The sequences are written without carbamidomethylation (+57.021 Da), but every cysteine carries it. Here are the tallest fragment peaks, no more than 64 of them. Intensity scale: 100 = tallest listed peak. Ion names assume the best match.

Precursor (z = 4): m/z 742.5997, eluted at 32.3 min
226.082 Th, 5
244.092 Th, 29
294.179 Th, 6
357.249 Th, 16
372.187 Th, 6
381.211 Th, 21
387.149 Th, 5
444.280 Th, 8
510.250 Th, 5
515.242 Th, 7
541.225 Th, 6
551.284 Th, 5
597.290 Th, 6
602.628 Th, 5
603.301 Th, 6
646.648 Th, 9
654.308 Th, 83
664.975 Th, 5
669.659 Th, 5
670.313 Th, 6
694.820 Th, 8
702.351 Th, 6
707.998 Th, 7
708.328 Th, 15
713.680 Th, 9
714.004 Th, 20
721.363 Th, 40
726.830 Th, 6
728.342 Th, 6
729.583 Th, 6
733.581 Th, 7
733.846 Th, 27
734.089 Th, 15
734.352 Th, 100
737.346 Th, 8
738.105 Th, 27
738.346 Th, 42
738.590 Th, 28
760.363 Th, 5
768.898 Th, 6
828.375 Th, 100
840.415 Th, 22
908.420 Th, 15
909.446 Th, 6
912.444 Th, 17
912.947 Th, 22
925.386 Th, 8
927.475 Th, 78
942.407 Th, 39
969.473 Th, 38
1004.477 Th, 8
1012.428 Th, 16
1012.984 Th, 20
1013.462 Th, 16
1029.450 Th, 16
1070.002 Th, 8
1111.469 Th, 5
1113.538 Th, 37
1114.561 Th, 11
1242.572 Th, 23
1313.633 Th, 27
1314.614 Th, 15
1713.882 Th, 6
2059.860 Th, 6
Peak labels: 828.375 [y8], 654.308 [y6], 942.407 [y9], 969.473 [b16²⁺], 1113.538 [b19²⁺], 244.092 [b2], 738.105 [p-NH3⁴⁺], 912.947 [b15²⁺ iso1], 840.415 [b13²⁺], 381.211 [y3], 1012.984 [b17²⁺], 912.444 [b15²⁺], 1029.450 [y10], 1012.428 [y10-NH3], 908.420 [y24³⁺], 646.648 [b16³⁺], 713.680 [b18³⁺], 1004.477 [b17-NH3²⁺], 925.386 [b7-H2O], 1070.002 [b18²⁺], 737.346 [y20³⁺], 372.187 [int LSGN], 597.290 [y5], 294.179 [y2], 726.830 [b11-NH3²⁺], 226.082 [b2-H2O], 510.250 [y4]
Candidate: DQNENRWQNRKPLSGNSNSSGSESFK selected as M+1 0.90
Modified residues: none; Elemental formula: C121H188N42O46; Theoretical neutral mass: 2965.3663 Da; Share of listed intensity explained: 49%; Neutral mass: 2966.370 Da (M+1 peak)

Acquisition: Sample species: Homo sapiens. Sample conditions: strain: U2OS; treatment: untreated; time: 0 h; extract: His10-SUMO-2 conjugate purification (denaturing). Cleaved with trypsin. The spectra were recorded with HCD fragmentation.